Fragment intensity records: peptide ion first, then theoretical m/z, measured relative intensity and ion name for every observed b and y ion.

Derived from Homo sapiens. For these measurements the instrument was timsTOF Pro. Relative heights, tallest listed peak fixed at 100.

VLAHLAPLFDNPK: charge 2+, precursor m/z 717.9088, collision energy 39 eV
244.166  54 = y2
358.208  71 = y3
421.256  50 = b4
473.235  40 = y4
534.340  29 = b5
605.377  49 = b6
620.304  20 = y5
815.514  36 = b8
830.441  100 = y7
901.478  27 = y8
1014.562  12 = y9
1222.658  9 = y11

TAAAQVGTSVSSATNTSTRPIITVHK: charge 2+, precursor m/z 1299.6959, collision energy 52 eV
284.172  69 = y2
315.166  66 = b4
383.240  78 = y3
484.288  80 = y4
700.362  85 = b8
807.509  17 = y7
1467.828  100 = y13

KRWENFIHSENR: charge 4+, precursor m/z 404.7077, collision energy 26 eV
289.162  75 = y2
357.688  85 = b5²⁺
418.204  94 = y3
505.237  53 = y4
600.325  100 = b4
642.295  47 = y5
714.368  62 = b5
755.379  32 = y6
902.448  72 = y7

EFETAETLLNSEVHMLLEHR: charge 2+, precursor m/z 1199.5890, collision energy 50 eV
312.178  78 = y2
441.220  51 = y3
507.209  31 = b4
554.305  100 = y4
578.246  25 = b5
667.389  65 = y5
798.429  90 = y6

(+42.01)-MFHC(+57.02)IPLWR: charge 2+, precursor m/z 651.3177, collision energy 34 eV
361.198  48 = y2
458.186  52 = b3
571.335  100 = y4
618.216  37 = b4
684.419  88 = y5
731.300  12 = b5
844.450  68 = y6
981.509  23 = y7

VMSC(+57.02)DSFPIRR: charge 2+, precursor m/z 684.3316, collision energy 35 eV
231.116  72 = b2
478.179  72 = b4
541.357  100 = y4
593.206  98 = b5
680.238  33 = b6
688.425  57 = y5
775.457  97 = y6
1037.443  73 = b9
1050.515  38 = y8
1193.544  65 = b10

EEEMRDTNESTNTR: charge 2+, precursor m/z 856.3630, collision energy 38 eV
388.135  30 = b3
578.289  13 = y5
675.277  80 = b5
790.304  42 = b6
821.375  100 = y7
922.422  15 = y8
1134.437  14 = b9
1221.469  13 = b10
1322.516  12 = b11

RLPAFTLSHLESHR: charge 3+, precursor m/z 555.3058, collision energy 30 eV
270.192  13 = b2
312.178  18 = y2
343.703  19 = b6²⁺
389.701  11 = y6²⁺
399.210  24 = y3
433.217  4 = y7²⁺
438.282  42 = b4
443.761  14 = b8²⁺
489.759  17 = y8²⁺
512.290  6 = b9²⁺
528.253  64 = y4
540.283  8 = y9²⁺
568.832  11 = b10²⁺
585.351  21 = b5
613.817  4 = y10²⁺
633.354  4 = b11²⁺
641.337  100 = y5
676.870  4 = b12²⁺
686.398  35 = b6
697.862  10 = y12²⁺
745.399  4 = b13²⁺
754.404  10 = y13²⁺
778.395  32 = y6
799.482  14 = b7
865.427  22 = y7
886.515  34 = b8
978.512  5 = y8
1023.573  2 = b9
1079.559  2 = y9